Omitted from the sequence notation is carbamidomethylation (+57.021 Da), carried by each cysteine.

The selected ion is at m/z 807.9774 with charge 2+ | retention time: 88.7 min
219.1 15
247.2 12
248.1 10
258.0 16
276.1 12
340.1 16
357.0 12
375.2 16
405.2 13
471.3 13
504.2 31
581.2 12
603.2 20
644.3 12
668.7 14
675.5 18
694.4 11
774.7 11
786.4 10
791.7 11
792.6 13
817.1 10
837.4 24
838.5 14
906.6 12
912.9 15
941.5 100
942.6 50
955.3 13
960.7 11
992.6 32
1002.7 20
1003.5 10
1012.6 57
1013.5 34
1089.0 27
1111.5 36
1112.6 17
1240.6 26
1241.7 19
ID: VFQEVAPLSGIILTK - almost certain
Mass error: +0.6 ppm
Explained intensity: 58%
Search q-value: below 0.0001
Protein match: Signal recognition particle receptor FtsY (ftsY, D6GTV5)
Protein's organism: Filifactor alocis
Residues the ladder does not order: V1-F2, P7-S9, G10-L13, T14-K15
Fragment ions:
* 248.1 = y2 +TK
* 644.3 = y6
* 941.5 = y9 +PLS
* 471.3 = y9^2+
* 1012.6 = y10 +A
* 1111.5 = y11 +V
* 1240.6 = y12 +E
* 247.2 = b2 +VF
* 375.2 = b3 +Q
* 504.2 = b4 +E
* 603.2 = b5 +V
* 357.0 = b3-H2O
* 219.1 = a2
* 942.6 = y9 iso1
* 1013.5 = y10 iso1
* 1112.6 = y11 iso1
* 1241.7 = y12 iso1

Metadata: The specimen is from Filifactor alocis. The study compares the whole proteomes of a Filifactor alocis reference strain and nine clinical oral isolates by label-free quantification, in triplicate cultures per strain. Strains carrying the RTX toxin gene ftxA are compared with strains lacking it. Sample conditions: material: cells; medium: fastidious anaerobe agar; time: 3 days; extract: tryptic digest (PreOmics iST). Enzyme used for proteolysis: trypsin. The spectra come from Orbitrap Fusion, and fragmentation was by HCD. Fragment masses are of low resolution, good to about 0.5 m/z.